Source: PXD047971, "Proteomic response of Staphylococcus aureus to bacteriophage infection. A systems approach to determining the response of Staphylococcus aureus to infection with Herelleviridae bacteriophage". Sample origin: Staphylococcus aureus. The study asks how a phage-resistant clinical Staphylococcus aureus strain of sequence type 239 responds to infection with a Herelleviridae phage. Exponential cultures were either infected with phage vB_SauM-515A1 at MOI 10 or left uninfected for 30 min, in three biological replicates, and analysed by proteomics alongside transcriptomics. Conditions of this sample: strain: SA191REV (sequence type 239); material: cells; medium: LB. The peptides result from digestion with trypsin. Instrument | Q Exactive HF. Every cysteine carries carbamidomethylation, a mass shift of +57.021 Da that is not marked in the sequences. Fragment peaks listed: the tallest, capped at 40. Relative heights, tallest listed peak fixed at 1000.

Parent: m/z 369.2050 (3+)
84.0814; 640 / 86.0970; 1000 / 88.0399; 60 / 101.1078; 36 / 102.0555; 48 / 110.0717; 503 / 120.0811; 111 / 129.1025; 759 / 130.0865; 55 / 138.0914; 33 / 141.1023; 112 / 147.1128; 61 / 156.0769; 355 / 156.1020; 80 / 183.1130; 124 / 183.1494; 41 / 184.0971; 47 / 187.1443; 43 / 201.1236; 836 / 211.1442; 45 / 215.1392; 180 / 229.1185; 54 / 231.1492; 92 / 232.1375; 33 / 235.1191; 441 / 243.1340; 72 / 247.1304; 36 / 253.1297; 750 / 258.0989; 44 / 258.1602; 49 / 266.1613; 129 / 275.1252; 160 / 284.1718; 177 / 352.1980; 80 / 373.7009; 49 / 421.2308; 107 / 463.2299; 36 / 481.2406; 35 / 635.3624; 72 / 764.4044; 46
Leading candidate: DLIETIHHK (99%)
Formula: C49H80N14O15; Monoisotopic mass: 1104.5928 Da; Precursor mass error: +0.4 ppm; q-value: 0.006; Protein match: HTH-type transcriptional regulator SarS (sarS, Q7A2Y8); Position in protein: 179-187; Taxon: Staphylococcus aureus; Residues the ladder does not order: D1-L2, T5-I6
What each peak is: 147.1128 [y1] | 284.1718 [y2] | 421.2308 [y3] | 635.3624 [y5] | 764.4044 [y6] | 229.1185 [b2] | 129.1025 [y1-18] | 130.0865 [y1-17] | 266.1613 [y2-18] | 373.7009 [y6-18^2] | 88.0399 [a1] | 201.1236 [a2] | 352.1980 [int. TIH] | 481.2406 [int. ETIH] | 84.0814 [imm(K-17)] | 86.0970 [imm(L/I)] | 101.1078 [imm(K)] | 102.0555 [imm(E)] | 110.0717 [imm(H)]